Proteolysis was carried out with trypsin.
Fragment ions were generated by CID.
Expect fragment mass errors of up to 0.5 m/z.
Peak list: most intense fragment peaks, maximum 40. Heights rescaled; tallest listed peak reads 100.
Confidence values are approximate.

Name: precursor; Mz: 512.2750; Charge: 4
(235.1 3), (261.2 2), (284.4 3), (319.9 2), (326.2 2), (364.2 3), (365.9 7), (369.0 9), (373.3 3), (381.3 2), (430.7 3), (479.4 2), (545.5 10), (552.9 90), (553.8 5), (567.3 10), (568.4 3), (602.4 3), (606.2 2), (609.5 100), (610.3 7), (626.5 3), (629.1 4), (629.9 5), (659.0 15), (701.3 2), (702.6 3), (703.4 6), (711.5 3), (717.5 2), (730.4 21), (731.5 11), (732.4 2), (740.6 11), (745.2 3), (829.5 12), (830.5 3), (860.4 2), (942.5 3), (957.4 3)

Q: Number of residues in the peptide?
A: Its length is 18 residues.

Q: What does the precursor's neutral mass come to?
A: Using (m/z − 1.00728) × 4, the mass is 2045.071 Da.

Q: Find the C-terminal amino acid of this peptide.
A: Lysine, written K.

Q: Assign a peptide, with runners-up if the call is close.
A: KIPVEYVLFPDEGHGFAK - 99%

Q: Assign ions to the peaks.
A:
m/z 369.0: y(10)+++
m/z 373.3: y(7)++
m/z 430.7: y(8)++
m/z 479.4: y(9)++
m/z 545.5: b(9)++
m/z 552.9: y(10)++
m/z 567.3: b(5)
m/z 568.4: b(5) iso1
m/z 609.5: y(11)++
m/z 659.0: y(12)++
m/z 730.4: b(6)
m/z 731.5: b(6) iso1
m/z 740.6: y(13)++
m/z 829.5: b(7)
m/z 830.5: b(7) iso1
m/z 860.4: y(8)
m/z 942.5: b(8)
m/z 957.4: y(9)

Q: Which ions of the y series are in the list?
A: y7, y8, y9, y10, y11, y12 and y13.

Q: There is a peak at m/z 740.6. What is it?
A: What appears at m/z 740.6 is y(13)++, namely the last 13 residues (YVLFPDEGHGFAK), charge 2+.

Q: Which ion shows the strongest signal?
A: m/z 609.5 corresponds to y(11)++, i.e. the last 11 residues (LFPDEGHGFAK), charge 2+.

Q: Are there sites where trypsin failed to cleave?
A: 1 (after K1).